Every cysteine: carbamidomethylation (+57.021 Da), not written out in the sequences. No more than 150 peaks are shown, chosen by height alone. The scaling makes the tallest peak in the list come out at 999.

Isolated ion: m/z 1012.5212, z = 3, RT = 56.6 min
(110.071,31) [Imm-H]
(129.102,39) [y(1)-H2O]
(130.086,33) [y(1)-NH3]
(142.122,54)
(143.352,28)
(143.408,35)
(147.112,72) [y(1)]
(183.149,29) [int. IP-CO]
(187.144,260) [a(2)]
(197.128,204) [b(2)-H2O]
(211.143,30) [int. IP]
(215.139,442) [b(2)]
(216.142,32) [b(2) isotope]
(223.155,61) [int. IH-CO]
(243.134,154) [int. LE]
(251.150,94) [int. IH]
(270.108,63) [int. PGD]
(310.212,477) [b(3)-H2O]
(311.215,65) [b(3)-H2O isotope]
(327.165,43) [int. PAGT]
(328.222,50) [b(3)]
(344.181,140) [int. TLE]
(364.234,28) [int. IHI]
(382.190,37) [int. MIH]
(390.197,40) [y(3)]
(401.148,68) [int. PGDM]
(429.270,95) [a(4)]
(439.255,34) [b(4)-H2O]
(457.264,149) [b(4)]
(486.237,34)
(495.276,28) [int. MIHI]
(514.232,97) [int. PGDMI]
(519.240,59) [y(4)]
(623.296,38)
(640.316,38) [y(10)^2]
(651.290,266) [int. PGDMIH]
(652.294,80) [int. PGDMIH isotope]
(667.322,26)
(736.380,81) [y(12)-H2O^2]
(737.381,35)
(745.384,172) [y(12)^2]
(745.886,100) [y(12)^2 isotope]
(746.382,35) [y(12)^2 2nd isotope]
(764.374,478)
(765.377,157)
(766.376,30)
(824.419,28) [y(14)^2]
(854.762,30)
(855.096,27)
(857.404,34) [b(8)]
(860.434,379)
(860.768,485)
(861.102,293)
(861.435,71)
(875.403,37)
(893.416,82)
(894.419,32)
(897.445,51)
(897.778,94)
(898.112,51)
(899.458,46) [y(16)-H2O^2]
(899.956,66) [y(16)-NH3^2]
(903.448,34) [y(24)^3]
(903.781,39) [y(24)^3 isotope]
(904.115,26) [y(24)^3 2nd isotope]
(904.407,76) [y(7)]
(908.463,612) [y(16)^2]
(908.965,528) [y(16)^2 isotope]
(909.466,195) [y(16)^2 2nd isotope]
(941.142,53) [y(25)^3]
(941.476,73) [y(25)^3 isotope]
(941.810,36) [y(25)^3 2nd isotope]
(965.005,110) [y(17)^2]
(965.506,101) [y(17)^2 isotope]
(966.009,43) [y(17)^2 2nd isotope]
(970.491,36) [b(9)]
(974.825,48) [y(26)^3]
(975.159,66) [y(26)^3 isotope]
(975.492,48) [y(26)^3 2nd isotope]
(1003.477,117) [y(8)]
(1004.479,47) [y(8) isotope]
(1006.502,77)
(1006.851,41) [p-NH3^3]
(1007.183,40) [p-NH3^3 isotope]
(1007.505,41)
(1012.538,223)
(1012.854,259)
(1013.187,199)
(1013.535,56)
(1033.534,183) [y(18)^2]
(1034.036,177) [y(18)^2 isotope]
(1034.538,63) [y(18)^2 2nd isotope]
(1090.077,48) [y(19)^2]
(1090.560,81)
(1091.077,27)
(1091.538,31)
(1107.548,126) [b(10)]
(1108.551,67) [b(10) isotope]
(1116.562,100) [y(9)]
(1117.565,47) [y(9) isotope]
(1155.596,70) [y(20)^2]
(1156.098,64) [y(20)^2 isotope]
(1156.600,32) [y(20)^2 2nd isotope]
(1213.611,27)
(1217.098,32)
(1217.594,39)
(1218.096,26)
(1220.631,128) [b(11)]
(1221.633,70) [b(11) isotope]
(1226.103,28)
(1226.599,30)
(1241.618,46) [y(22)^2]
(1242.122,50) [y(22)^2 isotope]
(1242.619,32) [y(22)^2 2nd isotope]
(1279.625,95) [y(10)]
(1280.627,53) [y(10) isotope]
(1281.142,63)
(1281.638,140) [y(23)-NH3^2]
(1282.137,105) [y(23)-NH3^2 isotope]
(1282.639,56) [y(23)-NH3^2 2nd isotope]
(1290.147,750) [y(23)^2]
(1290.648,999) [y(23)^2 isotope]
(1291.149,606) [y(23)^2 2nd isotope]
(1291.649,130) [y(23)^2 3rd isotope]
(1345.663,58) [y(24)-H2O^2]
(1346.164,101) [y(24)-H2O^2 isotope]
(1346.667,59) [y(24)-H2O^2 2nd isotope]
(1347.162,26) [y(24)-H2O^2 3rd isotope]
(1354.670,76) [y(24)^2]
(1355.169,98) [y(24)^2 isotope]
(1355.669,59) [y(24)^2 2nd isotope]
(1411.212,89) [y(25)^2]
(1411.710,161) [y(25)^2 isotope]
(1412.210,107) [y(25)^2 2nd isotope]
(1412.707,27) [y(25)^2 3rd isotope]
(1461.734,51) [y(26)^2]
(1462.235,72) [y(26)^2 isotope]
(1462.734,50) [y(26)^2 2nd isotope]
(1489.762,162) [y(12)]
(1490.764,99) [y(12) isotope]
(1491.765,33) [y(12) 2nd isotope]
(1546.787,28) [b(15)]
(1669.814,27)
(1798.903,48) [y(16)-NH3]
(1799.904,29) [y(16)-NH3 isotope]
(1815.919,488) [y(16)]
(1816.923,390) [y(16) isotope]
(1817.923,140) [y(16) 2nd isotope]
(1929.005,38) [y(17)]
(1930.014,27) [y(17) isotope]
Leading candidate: ITLEPGDMIHIPAGTPLYIVNRDENEK
Match confidence: 99%
Next best: none
Mods: none | Formula: C134H215N35O43S | Monoisotopic mass: 3034.5434 Da | Share of listed intensity explained: 77% | Bond coverage: 19 of 26 | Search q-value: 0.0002 | Order taken from the database: G6-D7, P12-A13, G14-T15, P16-L17, N21-D23, N25-E26

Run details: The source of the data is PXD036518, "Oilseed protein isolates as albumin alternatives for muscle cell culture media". Experimental condition: organism: Glycine max; material: soybean protein isolate; extract: alkaline extraction, acid precipitation, soluble at pH 7.2, ultrafiltration 3 kDa. The proteins underwent trypsin digestion. Spectra from Orbitrap Exploris 480, fragmentation method HCD.